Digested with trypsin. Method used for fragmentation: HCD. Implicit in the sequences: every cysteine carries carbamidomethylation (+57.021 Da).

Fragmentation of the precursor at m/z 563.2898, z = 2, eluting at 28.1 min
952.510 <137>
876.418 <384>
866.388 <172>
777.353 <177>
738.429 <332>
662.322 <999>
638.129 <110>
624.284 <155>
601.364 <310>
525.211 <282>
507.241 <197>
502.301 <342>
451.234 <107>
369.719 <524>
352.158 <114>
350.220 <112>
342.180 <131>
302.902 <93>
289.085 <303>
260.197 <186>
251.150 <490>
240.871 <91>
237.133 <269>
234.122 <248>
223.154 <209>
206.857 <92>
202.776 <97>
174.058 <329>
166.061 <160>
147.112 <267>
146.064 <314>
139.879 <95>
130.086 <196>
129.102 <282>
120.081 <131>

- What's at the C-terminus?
  Lysine, symbol K.

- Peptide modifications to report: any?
  Yes, the following: acetylation on the N-terminus.

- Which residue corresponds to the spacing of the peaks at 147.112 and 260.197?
  The difference is 113.085, which corresponds to leucine or isoleucine (L/I), residue mass 113.084.

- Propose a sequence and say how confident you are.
  [Acetyl]-MDVHVNQLK - firm

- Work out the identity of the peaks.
  129.102 (y1-H2O), 130.086 (y1-NH3), 146.064 (a1), 147.112 (y1), 174.058 (b1), 237.133 (int VH), 260.197 (y2), 289.085 (b2), 342.180 (int VNQ), 369.719 (y6++), 451.234 (int DVHV), 502.301 (y4), 525.211 (b4), 601.364 (y5), 624.284 (b5), 738.429 (y6), 866.388 (b7), 952.510 (y8)

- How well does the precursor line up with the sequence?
  The m/z calculates to 563.2897, so the error is +0.2 ppm.

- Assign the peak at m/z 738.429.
  The signal at m/z 738.429 corresponds to y6, namely the last 6 residues (HVNQLK), charge 1+.

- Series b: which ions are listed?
  b1, b2, b4, b5 and b7.

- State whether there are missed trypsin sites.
  The peptide contains none.